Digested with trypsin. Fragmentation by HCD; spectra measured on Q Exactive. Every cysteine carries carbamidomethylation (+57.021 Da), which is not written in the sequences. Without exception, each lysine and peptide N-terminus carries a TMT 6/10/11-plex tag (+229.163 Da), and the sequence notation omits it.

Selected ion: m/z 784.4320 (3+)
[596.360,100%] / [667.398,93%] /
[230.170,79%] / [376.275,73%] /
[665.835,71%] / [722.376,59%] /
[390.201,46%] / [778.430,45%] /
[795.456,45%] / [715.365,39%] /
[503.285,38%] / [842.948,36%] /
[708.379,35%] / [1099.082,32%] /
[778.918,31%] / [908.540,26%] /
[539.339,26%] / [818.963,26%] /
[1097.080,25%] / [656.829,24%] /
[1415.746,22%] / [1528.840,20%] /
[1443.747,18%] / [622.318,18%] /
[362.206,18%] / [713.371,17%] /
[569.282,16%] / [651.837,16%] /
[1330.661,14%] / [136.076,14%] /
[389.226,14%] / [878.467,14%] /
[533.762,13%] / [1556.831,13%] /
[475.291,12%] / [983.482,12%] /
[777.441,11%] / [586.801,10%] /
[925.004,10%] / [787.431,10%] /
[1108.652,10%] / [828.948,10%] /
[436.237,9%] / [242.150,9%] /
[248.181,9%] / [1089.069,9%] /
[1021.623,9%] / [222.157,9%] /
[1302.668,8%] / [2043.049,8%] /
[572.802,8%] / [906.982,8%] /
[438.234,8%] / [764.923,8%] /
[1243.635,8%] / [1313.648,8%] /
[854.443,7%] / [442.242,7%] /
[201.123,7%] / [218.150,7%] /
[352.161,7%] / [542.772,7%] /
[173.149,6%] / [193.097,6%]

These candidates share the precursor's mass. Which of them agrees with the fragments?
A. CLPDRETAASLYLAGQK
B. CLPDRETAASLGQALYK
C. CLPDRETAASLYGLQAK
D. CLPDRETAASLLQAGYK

CLPDRETAASLLQAGYK, option D.

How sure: confident, 99%
Explained peaks: 376.275 -> y1+; 539.339 -> y2+; 596.360 -> y3+; 667.398 -> y4+; 795.456 -> y5+; 908.540 -> y6+; 1021.623 -> y7+; 1108.652 -> y8+; 818.963 -> y13++; 925.004 -> y15++; 390.201 -> b1+; 503.285 -> b2+; 715.365 -> b4+; 436.237 -> b5++; 586.801 -> b8++; 1243.635 -> b9+; 622.318 -> b9++; 1330.661 -> b10+; 665.835 -> b10++; 1443.747 -> b11+; 722.376 -> b11++; 1556.831 -> b12+; 778.918 -> b12++; 842.948 -> b13++; 878.467 -> b14++; 906.982 -> b15++; 854.443 -> b5-NH3+; 983.482 -> b6-NH3+; 542.772 -> b7-NH3++; 656.829 -> b10-H2O++; 713.371 -> b11-H2O++; 362.206 -> a1+; 475.291 -> a2+; 1302.668 -> a10+; 1415.746 -> a11+; 1528.840 -> a12+; 778.430 -> p-H2O+++; 201.123 -> int(SL); 242.150 -> int(LQ); 136.076 -> immonium Y; 230.170 -> tag ion